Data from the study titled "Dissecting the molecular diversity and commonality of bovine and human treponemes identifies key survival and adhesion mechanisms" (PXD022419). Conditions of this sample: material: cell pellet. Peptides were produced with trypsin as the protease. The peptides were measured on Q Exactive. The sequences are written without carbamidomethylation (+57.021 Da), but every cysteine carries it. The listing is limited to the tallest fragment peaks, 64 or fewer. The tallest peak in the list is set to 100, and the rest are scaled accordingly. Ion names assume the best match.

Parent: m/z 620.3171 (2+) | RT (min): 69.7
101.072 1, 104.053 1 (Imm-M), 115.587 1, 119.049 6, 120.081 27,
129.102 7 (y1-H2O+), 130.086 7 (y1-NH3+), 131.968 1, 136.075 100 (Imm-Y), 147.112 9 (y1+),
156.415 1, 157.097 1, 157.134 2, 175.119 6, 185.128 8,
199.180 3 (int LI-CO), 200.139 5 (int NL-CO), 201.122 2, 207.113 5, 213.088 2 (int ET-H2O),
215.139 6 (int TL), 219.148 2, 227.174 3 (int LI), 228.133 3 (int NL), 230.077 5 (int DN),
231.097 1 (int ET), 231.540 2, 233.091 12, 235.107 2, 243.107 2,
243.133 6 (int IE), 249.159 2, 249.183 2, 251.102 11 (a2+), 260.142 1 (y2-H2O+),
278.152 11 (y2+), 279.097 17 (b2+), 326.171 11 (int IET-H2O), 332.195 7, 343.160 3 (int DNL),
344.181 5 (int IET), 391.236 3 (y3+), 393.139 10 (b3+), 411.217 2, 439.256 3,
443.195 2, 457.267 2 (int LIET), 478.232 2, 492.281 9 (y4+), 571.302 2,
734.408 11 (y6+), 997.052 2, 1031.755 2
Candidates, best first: {"YDNLIETLMK": "99%"}
Mods: none; Formula: C55H90N12O18S; Calculated mass: 1238.6217 Da; Mass error: -1.6 ppm; Explained intensity: 70%; Bonds covered: 7 of 9; Protein: Flagellar hook-associated protein 2 (HMPREF9195_00386, A0AA87NN87); Measured neutral mass: 1238.620 Da; Residues whose order the peaks leave open: Y1-D2, I5-E6